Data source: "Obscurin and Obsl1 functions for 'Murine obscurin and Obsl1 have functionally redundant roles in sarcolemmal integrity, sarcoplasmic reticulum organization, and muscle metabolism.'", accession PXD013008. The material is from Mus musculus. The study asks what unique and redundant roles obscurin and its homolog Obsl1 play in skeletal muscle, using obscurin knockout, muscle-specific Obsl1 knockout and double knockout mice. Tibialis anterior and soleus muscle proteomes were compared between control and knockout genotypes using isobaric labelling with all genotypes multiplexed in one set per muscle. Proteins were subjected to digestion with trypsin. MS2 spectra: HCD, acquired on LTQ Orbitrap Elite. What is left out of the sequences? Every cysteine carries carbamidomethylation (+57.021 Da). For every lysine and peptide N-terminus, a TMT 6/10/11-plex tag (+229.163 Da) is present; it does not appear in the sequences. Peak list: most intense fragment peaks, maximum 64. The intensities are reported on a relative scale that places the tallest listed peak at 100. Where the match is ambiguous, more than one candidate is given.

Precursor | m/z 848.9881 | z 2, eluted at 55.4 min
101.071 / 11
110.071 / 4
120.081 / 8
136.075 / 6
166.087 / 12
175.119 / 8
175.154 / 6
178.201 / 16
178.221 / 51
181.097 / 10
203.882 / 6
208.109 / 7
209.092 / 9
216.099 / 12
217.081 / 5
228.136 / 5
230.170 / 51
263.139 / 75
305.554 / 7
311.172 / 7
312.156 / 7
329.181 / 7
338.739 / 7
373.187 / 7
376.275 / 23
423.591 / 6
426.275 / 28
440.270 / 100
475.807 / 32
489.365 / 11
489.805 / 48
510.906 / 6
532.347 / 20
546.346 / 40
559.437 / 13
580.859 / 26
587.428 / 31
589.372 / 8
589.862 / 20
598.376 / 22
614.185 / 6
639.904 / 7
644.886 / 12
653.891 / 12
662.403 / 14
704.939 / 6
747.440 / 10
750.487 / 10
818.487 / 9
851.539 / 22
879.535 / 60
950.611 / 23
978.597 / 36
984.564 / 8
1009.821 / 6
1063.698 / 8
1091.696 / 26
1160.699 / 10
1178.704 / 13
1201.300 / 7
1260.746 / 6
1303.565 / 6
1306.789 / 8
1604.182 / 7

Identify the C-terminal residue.
Phenylalanine, F.

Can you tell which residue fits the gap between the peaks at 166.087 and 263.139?
It works out to 97.052, which fits proline (P) (residue mass 97.053).

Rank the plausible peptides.
KYEVLSQQPF, 0.99

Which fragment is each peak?
101.07 = immonium Q | 120.08 = immonium F | 136.08 = immonium Y | 166.09 = y1 | 230.17 = whole tag | 263.14 = y2 | 311.17 = int(LSQ-H2O) | 329.18 = int(LSQ) | 373.19 = y3-H2O | 546.35 = b5++ | 559.44 = a1 | 580.86 = b6-H2O++ | 587.43 = b1 | 589.86 = b6++ | 644.89 = b7-H2O++ | 653.89 = b7++ | 750.49 = b2 | 851.54 = a3 | 879.54 = b3 | 950.61 = a4 | 978.60 = b4 | 1063.70 = a5 | 1091.70 = b5 | 1160.70 = b6-H2O | 1178.70 = b6 | 1306.79 = b7

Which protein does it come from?
Titin (Ttn, A2ASS6), residues 34148 to 34157.

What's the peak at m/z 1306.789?
The peak at m/z 1306.789 comes from b7, that is, the first 7 residues (KYEVLSQ), charge 1+.